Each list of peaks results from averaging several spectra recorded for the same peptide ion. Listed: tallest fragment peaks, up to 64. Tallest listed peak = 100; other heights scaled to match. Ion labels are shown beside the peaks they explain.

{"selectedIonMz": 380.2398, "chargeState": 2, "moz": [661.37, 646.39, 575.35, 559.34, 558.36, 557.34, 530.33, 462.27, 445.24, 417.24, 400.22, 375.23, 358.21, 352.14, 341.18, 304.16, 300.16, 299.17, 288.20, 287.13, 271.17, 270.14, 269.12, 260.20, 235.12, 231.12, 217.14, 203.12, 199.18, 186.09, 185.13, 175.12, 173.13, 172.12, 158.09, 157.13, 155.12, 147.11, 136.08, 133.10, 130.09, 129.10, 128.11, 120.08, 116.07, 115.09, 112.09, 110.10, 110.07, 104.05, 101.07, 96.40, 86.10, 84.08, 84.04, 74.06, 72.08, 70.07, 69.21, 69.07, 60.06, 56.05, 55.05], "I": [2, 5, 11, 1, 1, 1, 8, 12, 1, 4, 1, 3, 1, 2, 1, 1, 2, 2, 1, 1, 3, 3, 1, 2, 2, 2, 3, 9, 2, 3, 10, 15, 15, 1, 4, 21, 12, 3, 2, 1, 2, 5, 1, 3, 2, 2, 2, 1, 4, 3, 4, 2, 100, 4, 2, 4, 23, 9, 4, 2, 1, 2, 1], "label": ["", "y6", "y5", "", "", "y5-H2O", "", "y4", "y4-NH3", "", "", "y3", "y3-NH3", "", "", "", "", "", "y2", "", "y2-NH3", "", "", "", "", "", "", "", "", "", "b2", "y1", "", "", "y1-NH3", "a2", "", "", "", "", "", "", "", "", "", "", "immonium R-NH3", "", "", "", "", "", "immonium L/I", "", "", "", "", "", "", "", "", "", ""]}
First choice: LAISSIR
Certainty: 0.99
Modifications: none; Formula: C33H62N10O10; Monoisotopic mass: 758.4650 Da; Matched intensity: 53%; Cleavages seen: 6 of 6; Source protein: Probable cyclic di-GMP phosphodiesterase PdeI (pdeI, P75800); Protein positions: 500-506; Taxon: Escherichia coli

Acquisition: organism=Escherichia coli. The spectra were recorded with HCD fragmentation.